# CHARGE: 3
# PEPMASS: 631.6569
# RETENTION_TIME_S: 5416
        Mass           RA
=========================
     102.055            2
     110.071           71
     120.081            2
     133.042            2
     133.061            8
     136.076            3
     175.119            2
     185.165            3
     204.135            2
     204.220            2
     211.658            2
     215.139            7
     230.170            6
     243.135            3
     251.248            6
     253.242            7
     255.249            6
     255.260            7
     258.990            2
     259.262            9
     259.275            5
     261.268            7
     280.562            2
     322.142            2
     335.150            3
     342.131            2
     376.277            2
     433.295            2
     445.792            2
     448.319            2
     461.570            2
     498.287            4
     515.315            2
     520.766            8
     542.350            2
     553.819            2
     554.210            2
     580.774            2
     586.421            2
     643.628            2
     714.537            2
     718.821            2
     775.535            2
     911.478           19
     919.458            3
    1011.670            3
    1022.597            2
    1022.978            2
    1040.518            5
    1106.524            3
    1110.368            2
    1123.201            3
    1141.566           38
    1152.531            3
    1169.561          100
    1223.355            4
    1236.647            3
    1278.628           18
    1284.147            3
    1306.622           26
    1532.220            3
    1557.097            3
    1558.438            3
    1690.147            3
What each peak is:
133.061 y1 +N
515.315 b2 +(+229.16)-RE
911.478 b6
1040.518 b7 +E
520.766 b7 2+
1169.561 b8 +E
1306.622 b9 +H
498.287 b2-NH3
1152.531 b8-NH3
1141.566 a8
1278.628 a9
215.139 internal IE-CO
243.135 internal IE
342.131 internal PDE
102.055 immonium E
110.071 immonium H
230.170 cleaved tag
Call: (+229.16)-REPSPDEEHIELVN
Conf.: fairly high
Modified residues: a TMT 6/10/11-plex tag on the N-terminus
Formula: C78[13C]4H130N21[15N]O29
Share of listed intensity explained: 69%
Cleavages seen: 6 of 13
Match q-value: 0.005
From protein: Cytochrome b-561 (MGAL_10B076346, A0A8B6CNU3)
Organism: Mytilus galloprovincialis
Residues the ladder does not order: R1-E2, P3-D6, I10-V13

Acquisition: Source organism: Mytilus galloprovincialis. Sample conditions: material: oocytes; multiplexed conditions: seawater control, DMSO 1.5 M, ethylene glycol 1.5 M, each cryoprotectant with flash freezing or monitored slow freezing; fraction: 1. Peptides were produced with trypsin as the protease. Tandem mass spectra were obtained on LTQ Orbitrap Elite.